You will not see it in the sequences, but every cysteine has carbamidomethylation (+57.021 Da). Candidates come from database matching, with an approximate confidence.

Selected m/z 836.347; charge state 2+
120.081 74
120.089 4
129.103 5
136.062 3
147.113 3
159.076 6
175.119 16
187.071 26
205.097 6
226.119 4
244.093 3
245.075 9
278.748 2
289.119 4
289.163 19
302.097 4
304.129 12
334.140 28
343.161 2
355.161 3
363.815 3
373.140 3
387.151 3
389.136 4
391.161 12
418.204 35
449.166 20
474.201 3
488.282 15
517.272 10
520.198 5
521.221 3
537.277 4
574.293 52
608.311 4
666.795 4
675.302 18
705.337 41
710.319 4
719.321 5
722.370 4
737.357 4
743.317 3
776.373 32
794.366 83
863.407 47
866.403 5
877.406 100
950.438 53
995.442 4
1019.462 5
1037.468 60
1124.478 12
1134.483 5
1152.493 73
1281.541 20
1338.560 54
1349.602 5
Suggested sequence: DAFGEDSSSAMGVENR
ID confidence: confident
Calculated mass: 1670.6842 Da; Cleavages seen: 14 of 15; Source protein: Nucleolar protein 58 (NOP58, Q9Y2X3); Location: 373-388; Organism: Homo sapiens; Observed mass: 1670.679 Da; Residues the ladder does not order: D1-A2
Peak assignments: [(120.081, "immonium F"), (1152.493, "y11"), (1037.468, "y10"), (1338.560, "y13"), (950.438, "y9"), (574.293, "y5"), (863.407, "y8"), (705.337, "y6"), (418.204, "y3"), (776.373, "y7"), (334.140, "b3"), (187.071, "b2"), (1281.541, "y12"), (449.166, "int FGED"), (289.163, "y2"), (175.119, "y1"), (391.161, "b4"), (517.272, "y4"), (245.075, "int ED"), (205.097, "int FG"), (159.076, "a2"), (520.198, "b5"), (1134.483, "y11-H2O"), (1019.462, "y10-H2O"), (302.097, "int GED"), (743.317, "y14^2"), (244.093, "int EN"), (343.161, "int VEN")]

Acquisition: Sample organism: Homo sapiens. Experimental condition: run type: fraction series; strain: Hep3B; material: cells; health: hepatocellular carcinoma; method: Q Exactive, data-dependent LC-MS/MS; fraction: fraction 16. Tandem mass spectra were obtained by HCD.